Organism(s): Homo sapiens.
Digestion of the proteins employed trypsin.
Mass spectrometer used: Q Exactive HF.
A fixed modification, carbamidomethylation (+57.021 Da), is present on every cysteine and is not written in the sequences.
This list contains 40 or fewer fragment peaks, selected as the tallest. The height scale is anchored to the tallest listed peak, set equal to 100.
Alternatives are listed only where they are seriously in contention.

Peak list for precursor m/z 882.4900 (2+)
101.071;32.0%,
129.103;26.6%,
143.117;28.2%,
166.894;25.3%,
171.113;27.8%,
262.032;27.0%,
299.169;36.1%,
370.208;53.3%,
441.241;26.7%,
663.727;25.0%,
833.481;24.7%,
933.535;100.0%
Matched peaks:
933.535	y8
370.208	b4
299.169	b3
101.071	Imm-Q
143.117	a2
171.113	b2
441.241	b5
129.103	y1-H2O
Peptide call: AVQAAVQYPYEVGIKK
ID confidence: very likely, 90%
Modifications: none
Elemental formula: C82H130N20O23
Calculated monoisotopic mass: 1762.9618 Da
Error: +2.1 ppm
Intensity explained: 76%
Bond coverage: 5 of 15
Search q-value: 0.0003
Source protein: Peroxisomal bifunctional enzyme (EHHADH, Q08426)
Protein positions: 236-251
Precursor neutral mass: 1762.965 Da